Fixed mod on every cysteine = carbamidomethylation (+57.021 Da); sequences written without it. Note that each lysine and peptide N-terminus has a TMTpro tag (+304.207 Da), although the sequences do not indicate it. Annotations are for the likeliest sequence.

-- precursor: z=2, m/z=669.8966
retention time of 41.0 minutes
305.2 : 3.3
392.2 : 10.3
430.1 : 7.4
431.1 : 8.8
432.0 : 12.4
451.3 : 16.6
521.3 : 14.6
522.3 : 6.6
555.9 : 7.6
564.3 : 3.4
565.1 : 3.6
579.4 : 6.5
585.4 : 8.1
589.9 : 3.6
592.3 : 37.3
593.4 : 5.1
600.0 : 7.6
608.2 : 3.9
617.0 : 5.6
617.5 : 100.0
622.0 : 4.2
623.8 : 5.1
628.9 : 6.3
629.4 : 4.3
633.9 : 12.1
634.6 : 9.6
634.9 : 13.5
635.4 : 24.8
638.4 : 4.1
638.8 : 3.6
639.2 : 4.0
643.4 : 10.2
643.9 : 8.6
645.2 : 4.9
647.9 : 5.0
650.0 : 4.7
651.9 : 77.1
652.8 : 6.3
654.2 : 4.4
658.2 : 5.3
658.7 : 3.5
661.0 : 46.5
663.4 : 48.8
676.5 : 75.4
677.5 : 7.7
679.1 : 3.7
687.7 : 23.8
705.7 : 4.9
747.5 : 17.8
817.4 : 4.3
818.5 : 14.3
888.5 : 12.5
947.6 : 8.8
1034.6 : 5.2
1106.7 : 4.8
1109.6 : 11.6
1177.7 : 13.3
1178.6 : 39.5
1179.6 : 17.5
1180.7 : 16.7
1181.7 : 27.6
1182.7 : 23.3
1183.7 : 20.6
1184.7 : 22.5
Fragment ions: y1 +K (451.3); y3 +GA (579.4); y4 +P (676.5); y5 +A (747.5); y6 +A (818.5); y7 +E (947.6); b1 +S (392.2); b2 +E (521.3); b3 +A (592.3); b4 +A (663.4); b6 +PG (817.4); b7 +A (888.5); a3 (564.3); a4 (635.4); prec-H2O(2+) (661.0); b3 isotope (593.4); y4 isotope (677.5)
Suggested sequence: SEAAPGAK
Conf.: firm, 99%
Chemical formula: C46[13C]14H101N11[15N]4O18 | Share of listed intensity explained: 37% | Backbone bonds with an ion: 7 of 7 | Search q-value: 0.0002 | From protein: Regulatory protein (KY5_0675, A0A291Q2E2) | Residues: 131-138 | Species: Streptomyces formicae | Precursor neutral mass: 1337.779 Da

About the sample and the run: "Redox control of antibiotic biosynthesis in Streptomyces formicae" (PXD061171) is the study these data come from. In terms of species, the sample is from Streptomyces formicae. Experimental condition: material: whole-cell biomass; medium: SFM agar; time: 5 days growth. The proteins had been digested by trypsin. Recorded with CID fragmentation (instrument: Orbitrap Eclipse). Fragment tolerance: 0.5 m/z.